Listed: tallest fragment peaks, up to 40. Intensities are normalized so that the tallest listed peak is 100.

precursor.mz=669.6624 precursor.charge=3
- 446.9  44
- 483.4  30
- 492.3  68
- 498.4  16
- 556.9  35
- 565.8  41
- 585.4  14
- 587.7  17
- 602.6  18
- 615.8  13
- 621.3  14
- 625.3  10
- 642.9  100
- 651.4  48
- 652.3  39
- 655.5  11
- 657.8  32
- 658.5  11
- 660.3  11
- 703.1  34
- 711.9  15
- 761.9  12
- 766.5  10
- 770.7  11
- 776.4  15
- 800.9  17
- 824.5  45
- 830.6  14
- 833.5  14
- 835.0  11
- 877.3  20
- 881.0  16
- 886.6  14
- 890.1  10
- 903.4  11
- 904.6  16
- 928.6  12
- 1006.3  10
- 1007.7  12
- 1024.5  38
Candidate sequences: {"DLLNEYEFPGDDTPIIR": "99%"}
Chemical formula: C90H135N21O31
Monoisotopic mass: 2005.9633 Da
Mass error: +1.0 ppm
Cleavages seen: 8 of 16
Protein: Elongation factor Tu (tuf, A0A1M5ZS90)
Location: 156-172
Organism: Butyrivibrio fibrisolvens
Neutral mass: 2005.965 Da
Order taken from the database: D1-L2, Y6-E7, G10-T13, P14-R17
Identified fragments:
- 446.9  44 (unassigned)
- 483.4  30 (unassigned)
- 492.3  68 (y9 2+)
- 498.4  16 (y4)
- 556.9  35 (unassigned)
- 565.8  41 (y10 2+)
- 585.4  14 (b5)
- 587.7  17 (unassigned)
- 602.6  18 (unassigned)
- 615.8  13 (unassigned)
- 621.3  14 (unassigned)
- 625.3  10 (unassigned)
- 642.9  100 (unassigned)
- 651.4  48 (unassigned)
- 652.3  39 (unassigned)
- 655.5  11 (unassigned)
- 657.8  32 (unassigned)
- 658.5  11 (unassigned)
- 660.3  11 (unassigned)
- 703.1  34 (unassigned)
- 711.9  15 (y12 2+)
- 761.9  12 (unassigned)
- 766.5  10 (unassigned)
- 770.7  11 (unassigned)
- 776.4  15 (y13 2+)
- 800.9  17 (unassigned)
- 824.5  45 (unassigned)
- 830.6  14 (unassigned)
- 833.5  14 (y14 2+)
- 835.0  11 (unassigned)
- 877.3  20 (b7)
- 881.0  16 (unassigned)
- 886.6  14 (y8)
- 890.1  10 (y15 2+)
- 903.4  11 (unassigned)
- 904.6  16 (unassigned)
- 928.6  12 (unassigned)
- 1006.3  10 (unassigned)
- 1007.7  12 (unassigned)
- 1024.5  38 (b8)

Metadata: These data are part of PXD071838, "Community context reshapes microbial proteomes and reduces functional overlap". Peptides were generated by digestion with trypsin. The technique used to fragment the peptides was CID. MS2 resolution: low (0.5 m/z tolerance).